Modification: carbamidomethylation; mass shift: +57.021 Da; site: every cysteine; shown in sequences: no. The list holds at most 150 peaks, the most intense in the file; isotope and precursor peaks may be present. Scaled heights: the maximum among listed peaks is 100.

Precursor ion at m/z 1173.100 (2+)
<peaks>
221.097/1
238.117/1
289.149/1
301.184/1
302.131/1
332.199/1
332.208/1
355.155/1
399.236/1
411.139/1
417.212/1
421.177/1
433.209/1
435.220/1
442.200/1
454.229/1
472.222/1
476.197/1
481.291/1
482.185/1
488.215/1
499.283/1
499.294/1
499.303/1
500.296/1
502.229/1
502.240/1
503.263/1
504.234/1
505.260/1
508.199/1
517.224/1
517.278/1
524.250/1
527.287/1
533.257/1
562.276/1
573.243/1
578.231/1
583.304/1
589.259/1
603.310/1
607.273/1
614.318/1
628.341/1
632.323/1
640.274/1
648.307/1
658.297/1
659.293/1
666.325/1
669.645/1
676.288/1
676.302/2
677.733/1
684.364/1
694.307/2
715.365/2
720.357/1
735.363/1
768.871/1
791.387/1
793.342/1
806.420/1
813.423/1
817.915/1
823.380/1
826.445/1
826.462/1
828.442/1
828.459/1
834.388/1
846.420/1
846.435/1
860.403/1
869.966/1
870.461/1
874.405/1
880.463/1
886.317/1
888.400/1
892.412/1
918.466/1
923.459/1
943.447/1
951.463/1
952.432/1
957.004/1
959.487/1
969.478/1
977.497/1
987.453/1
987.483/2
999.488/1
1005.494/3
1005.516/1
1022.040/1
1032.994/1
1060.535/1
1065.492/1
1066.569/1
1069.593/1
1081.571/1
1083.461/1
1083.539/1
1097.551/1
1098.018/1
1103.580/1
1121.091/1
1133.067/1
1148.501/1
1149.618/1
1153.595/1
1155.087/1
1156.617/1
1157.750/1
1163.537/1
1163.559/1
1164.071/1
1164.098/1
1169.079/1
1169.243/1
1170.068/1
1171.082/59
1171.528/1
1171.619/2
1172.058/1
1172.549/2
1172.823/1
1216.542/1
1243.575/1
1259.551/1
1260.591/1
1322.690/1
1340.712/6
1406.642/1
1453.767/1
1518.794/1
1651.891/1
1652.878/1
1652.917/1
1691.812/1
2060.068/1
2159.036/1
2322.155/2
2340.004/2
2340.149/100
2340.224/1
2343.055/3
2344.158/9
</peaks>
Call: VDAFSSSPTIPSSQLITDPTPGK (confidence 0.60)
Observed mass: 2344.185 Da
Fragment assignments: b4 433.209; y5 499.294; y5 isotope 500.296; b5-H2O 502.229; b6-H2O 589.259; b6 607.273; y6 614.318; b7-H2O 676.302; b7 694.307; y7 715.365; y16 2+ 826.445; y8 828.442; y17 2+ 869.966; y17 2+ isotope 870.461; b9-H2O 874.405; b9 892.412; y19 2+ 957.004; a10 977.497; b10-H2O 987.483; b10 1005.494; y10 1069.593; y11 1156.617; precursor-H2O 2+ 1164.098; y13-H2O 1322.690; y13 1340.712; y16 1651.891; y20 2060.068

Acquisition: Organism of origin: Chryseobacterium nematophagum. The sample: material: culture supernatant (secreted proteins); time: overnight culture; extract: TCA precipitation. Proteolysis: trypsin. MS instrument: timsTOF HT.